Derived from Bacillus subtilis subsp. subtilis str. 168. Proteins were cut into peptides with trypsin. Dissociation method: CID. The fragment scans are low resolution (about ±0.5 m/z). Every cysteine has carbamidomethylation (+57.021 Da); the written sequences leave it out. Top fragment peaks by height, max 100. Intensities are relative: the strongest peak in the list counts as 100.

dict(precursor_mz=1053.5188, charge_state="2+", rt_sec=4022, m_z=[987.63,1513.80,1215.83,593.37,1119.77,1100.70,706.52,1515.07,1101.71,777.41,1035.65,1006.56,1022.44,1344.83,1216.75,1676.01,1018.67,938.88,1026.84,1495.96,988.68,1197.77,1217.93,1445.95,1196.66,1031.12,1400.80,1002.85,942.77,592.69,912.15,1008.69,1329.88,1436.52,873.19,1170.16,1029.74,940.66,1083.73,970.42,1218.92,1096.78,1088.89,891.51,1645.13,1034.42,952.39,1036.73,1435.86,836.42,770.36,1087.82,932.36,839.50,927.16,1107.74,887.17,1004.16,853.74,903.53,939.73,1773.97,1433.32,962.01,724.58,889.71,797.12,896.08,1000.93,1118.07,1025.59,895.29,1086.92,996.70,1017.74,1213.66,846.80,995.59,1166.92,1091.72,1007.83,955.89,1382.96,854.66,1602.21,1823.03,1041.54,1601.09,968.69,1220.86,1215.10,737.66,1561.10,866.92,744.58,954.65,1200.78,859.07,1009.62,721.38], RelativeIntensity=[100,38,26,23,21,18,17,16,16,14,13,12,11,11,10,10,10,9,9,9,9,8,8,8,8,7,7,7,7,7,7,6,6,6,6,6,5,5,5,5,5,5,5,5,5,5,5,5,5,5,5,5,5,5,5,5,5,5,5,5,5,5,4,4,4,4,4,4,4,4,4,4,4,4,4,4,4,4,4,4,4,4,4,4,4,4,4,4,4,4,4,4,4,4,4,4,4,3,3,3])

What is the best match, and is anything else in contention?
GLIFDDTEDLPLAIMEDAK, 99%

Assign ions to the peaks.
* 593.37 = y5+
* 706.52 = y6+
* 777.41 = y7+
* 987.63 = y9+
* 1100.70 = y10+
* 1215.83 = y11+
* 1344.83 = y12+
* 1445.95 = y13+
* 1676.01 = y15+
* 1823.03 = y16+
* 891.51 = b8+
* 1006.56 = b9+
* 1119.77 = b10+
* 1216.75 = b11+
* 1329.88 = b12+
* 1400.80 = b13+
* 1513.80 = b14+
* 1773.97 = b16+
* 1083.73 = y10-NH3+
* 1197.77 = y11-H2O+
* 744.58 = b7-H2O+
* 1495.96 = b14-H2O+
* 1091.72 = a10+
* 988.68 = y9+ iso1
* 1217.93 = b11+ iso1

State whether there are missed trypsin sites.
No.

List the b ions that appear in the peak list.
b8, b9, b10, b11, b12, b13, b14 and b16.

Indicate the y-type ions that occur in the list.
y5, y6, y7, y9, y10, y11, y12, y13, y15 and y16.